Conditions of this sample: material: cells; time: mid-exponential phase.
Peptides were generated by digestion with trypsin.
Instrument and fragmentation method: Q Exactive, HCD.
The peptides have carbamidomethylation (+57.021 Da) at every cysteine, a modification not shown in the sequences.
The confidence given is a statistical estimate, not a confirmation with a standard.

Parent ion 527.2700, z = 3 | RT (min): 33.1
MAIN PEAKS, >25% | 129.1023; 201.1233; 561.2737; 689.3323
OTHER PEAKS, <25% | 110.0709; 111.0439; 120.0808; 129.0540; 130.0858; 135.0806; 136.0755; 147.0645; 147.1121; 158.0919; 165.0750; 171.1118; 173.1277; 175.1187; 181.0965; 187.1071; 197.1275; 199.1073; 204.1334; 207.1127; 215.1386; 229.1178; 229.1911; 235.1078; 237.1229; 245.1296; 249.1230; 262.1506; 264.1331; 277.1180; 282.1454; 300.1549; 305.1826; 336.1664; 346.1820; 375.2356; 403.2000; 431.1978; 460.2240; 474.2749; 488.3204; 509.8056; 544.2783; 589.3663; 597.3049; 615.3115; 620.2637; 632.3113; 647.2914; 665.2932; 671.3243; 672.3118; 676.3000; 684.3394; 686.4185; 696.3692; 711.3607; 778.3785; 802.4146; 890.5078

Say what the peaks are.
136.08  imm(Y)
158.09  y1-NH3
171.11  int(IG)
175.12  y1
181.10  int(PT-H2O)
199.11  int(PT)
207.11  a2
235.11  b2
245.13  int(ML)
282.15  int(PTT-H2O)
300.15  int(PTT)
336.17  y7-H2O++
346.18  y3
431.20  int(PTTM)
460.22  y4
544.28  int(PTTML)
561.27  y5
632.31  y6
647.29  b6-H2O
665.29  b6
671.32  y7-H2O
672.31  y7-NH3
689.33  y7
778.38  b7
802.41  y8

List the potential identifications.
YAPTTMLIGATNNGR (confidence 99%)